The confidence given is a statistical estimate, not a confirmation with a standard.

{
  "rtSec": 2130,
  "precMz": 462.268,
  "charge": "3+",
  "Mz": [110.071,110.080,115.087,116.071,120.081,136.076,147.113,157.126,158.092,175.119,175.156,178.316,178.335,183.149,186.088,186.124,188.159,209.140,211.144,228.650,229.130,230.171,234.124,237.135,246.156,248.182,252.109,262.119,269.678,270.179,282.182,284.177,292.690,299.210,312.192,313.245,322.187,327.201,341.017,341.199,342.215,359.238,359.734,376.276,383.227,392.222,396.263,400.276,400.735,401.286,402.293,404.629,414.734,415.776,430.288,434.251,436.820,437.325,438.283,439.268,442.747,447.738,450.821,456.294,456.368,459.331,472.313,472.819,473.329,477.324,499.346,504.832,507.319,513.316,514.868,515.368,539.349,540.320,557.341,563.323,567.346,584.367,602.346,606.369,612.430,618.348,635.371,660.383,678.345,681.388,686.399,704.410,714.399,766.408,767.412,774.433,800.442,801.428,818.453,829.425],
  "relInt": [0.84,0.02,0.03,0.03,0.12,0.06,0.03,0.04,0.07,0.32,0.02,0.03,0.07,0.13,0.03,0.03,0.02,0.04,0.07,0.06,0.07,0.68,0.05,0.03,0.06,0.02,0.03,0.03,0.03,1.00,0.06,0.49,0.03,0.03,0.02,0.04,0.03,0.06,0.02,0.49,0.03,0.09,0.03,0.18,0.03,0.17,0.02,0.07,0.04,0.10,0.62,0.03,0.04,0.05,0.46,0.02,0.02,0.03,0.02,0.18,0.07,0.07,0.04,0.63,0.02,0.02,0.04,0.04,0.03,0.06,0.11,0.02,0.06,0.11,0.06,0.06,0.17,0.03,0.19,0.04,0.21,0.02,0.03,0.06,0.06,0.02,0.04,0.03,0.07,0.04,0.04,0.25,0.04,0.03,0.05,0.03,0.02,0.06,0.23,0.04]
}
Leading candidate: (tmt)-K(lac)HNFTPLAR (75%); else none of these (25%)
Peak assignments: immonium H = 110.071, whole tag = 230.171, y_4 = 456.294, a_1 = 402.293, b_2^2 = 284.177, b_3^2 = 341.199, b_1 = 430.288, y_1 = 175.119, y_6 = 704.410, y_7 = 818.453, b_2 = 567.346, y_5 = 557.341, y_4-17 = 439.268, a_2 = 539.349, internal PL-28 = 183.149, immonium F = 120.081, y_3 = 359.238, y_1-17 = 158.092, internal PL = 211.144, y_2-17 = 229.130, internal PLA = 282.182, y_2 = 246.156, y_7-17 = 801.428, y_4^2 = 228.650, internal NF-28 = 234.124, b_4^2 = 414.734, y_6-18 = 686.399, b_3 = 681.388, internal HN = 252.109, internal TPLA = 383.227, internal NF = 262.119, y_3-17 = 342.215, y_5-17 = 540.320, internal TPL = 312.192, y_7-18 = 800.442, y_4-18 = 438.283

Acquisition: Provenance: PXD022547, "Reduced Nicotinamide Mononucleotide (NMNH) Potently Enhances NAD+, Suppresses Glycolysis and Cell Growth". The origin of the sample is Homo sapiens. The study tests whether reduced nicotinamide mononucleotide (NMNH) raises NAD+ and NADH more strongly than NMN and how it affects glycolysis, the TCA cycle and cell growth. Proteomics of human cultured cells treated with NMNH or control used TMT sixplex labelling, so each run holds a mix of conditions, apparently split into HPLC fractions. Sample conditions: material: cultured cells. The enzyme used for digestion was trypsin. Instrument and fragmentation method: Orbitrap Fusion Lumos, HCD.